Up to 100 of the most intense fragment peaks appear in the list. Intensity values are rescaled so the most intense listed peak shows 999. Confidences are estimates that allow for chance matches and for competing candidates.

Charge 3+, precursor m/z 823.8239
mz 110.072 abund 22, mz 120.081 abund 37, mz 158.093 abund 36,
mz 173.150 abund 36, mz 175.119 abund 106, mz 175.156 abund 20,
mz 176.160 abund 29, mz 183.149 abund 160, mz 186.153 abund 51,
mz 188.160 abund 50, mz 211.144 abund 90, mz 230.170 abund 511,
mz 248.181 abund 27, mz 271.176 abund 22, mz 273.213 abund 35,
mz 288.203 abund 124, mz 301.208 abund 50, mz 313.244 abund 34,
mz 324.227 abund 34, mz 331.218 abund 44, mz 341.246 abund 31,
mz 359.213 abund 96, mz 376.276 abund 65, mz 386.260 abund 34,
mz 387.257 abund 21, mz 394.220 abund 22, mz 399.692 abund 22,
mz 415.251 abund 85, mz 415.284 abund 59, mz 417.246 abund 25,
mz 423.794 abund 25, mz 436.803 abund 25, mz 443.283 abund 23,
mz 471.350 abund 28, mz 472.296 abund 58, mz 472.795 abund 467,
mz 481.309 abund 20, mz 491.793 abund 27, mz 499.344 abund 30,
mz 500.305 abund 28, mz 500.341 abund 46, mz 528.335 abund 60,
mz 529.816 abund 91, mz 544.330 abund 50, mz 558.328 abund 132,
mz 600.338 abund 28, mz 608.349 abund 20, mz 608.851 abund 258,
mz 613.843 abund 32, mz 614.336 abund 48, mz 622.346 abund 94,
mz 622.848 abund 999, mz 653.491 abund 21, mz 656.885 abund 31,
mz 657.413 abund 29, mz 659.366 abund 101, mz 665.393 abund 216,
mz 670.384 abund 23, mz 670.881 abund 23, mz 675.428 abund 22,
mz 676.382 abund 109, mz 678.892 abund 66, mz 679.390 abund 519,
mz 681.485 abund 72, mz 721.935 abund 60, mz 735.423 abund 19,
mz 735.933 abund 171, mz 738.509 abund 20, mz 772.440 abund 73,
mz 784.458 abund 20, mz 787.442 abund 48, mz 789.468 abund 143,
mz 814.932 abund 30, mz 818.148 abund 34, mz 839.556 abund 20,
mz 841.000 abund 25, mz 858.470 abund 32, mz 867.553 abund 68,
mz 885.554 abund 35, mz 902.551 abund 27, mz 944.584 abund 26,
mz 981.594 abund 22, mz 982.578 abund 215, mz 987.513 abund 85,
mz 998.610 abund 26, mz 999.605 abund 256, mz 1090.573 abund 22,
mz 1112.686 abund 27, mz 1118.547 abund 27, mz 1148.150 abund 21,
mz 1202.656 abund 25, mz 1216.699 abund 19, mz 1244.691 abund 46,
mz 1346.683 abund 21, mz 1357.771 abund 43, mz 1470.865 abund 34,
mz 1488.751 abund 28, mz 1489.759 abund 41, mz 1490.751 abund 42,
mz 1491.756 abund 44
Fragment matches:
- 622.848: b7++
- 679.390: b8++
- 230.170: intact tag
- 472.795: b4++
- 999.605: y7
- 982.578: y7-NH3
- 735.933: b9++
- 183.149: internal LP-CO
- 789.468: y5
- 558.328: b6++
- 676.382: y4
- 359.213: b1
- 529.816: b5++
- 211.144: internal LP
- 772.440: y5-NH3
- 681.485: internal PILK[+229.1629]
- 867.553: internal PILK[+229.1629]GE
- 415.284: b3++
- 472.296: b2
- 544.330: internal K[+229.1629]GE
- 614.336: b7-NH3++
- 1244.691: b7
- 331.218: a1
- 1357.771: b8
- 324.227: internal LLP
- 818.148: p-NH3+++
- 1470.865: b9
- 613.843: b7-H2O++
- 657.413: internal LK[+229.1629]GE
- 471.350: internal LK[+229.1629]
- 500.305: y7++
- 902.551: y6
- 491.793: y7-NH3++
- 1112.686: y8
- 944.584: b4
- 841.000: b11++
- 670.881: b8-NH3++
- 670.384: b8-H2O++
- 981.594: y7-H2O
- 738.509: internal PILK[+229.1629]G
- 784.458: b10++
- 1216.699: a7
Best hit: [+229.1629]-ELK[+229.1629]DNGELLPILK[+229.1629]GEN
Chance of being right: 99%
Elemental formula: C102[13C]12H192N23[15N]3O33
Calculated monoisotopic mass: 2468.4459 Da
Precursor error: +1.6 ppm
Matched intensity: 65%
Source protein: Glutaredoxin-3 (Glrx3, Q9CQM9)
Organism: Mus musculus
Order not fixed by the main ion series: K13-N16

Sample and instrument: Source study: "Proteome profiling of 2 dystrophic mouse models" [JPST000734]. Sample: Mus musculus. Sample details: strain: C57BL/6 background; material: tibialis anterior muscle; health: mixed: healthy and Duchenne muscular dystrophy models; multiplexed genotypes: wild type, mdx, mdx52 (3 mice each); fraction: IEF fraction 40. Cleaved with trypsin. Recorded with HCD fragmentation (instrument: Q Exactive).